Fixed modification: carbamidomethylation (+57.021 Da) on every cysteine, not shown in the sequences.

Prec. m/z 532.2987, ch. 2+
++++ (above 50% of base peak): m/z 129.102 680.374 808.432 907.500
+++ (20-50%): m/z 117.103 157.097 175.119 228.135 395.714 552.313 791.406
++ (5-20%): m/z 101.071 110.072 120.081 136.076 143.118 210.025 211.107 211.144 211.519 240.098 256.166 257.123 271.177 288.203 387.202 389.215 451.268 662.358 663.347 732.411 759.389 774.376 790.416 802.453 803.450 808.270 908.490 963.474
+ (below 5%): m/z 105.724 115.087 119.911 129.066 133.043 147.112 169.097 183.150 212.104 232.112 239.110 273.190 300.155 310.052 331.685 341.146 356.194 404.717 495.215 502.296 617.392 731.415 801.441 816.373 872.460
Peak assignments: 175.119 -> y1 +R | 288.203 -> y2 +L | 451.268 -> y3 +Y | 552.313 -> y4 +T | 680.374 -> y5 +Q | 808.432 -> y6 +Q | 404.717 -> y6^2 | 907.500 -> y7 +V | 157.097 -> b2 +GV | 256.166 -> b3 +V | 271.177 -> y2-17 | 662.358 -> y5-18 | 663.347 -> y5-17 | 331.685 -> y5-18^2 | 790.416 -> y6-18 | 791.406 -> y6-17 | 395.714 -> y6-18^2 | 129.102 -> a2 | 228.135 -> internal VQ | 257.123 -> internal QQ | 356.194 -> internal VQQ | 101.071 -> Q immonium | 136.076 -> Y immonium
Best hit: GVVQQTYLR - 0.99
Mods: none | Molecular formula: C47H78N14O14 | Monoisotopic mass: 1062.5822 Da | Error: +0.6 ppm | Bonds covered: 7 of 8 | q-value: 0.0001 | Measured neutral mass: 1062.583 Da

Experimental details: The proteins had been digested by trypsin. The fragmentation method was HCD, and the measurements were made on Q Exactive.